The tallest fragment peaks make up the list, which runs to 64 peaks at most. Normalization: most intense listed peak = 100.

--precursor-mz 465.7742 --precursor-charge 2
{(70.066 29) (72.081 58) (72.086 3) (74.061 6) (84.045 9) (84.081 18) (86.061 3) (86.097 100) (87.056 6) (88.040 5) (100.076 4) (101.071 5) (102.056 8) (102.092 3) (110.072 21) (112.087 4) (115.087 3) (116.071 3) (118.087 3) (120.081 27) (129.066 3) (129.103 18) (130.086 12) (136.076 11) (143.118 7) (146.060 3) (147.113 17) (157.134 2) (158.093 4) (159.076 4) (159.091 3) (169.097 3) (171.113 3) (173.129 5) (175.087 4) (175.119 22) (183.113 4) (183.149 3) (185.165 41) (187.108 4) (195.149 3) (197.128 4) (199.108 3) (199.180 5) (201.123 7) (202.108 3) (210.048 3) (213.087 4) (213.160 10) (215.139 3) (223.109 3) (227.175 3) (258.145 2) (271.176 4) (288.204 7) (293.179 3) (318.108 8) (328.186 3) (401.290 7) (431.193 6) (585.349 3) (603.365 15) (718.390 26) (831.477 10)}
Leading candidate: VIDW[Oxidation]IIR
Posterior probability: 65%
Other possibilities: VLDW[Oxidation]ILR (20%)
Precursor neutral mass: 929.534 Da
Identified fragments (best match):
72.081	imm V
86.097	imm L/I
88.040	imm D
112.087	imm R-NH3
158.093	y1-NH3
159.091	imm W
175.119	y1
185.165	a2
195.149	b2-H2O
199.180	internal II-CO
213.160	b2
227.175	internal II
271.176	y2-NH3
288.204	y2
318.108	internal DW[Oxidation]
328.186	b3
401.290	y3
431.193	internal IDW[Oxidation]
585.349	y4-H2O
603.365	y4
718.390	y5
831.477	y6

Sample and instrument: Species listed for the study: Caenorhabditis elegans and Homo sapiens. Protein digestion was performed with trypsin. Data were collected with HCD fragmentation on Q Exactive HF.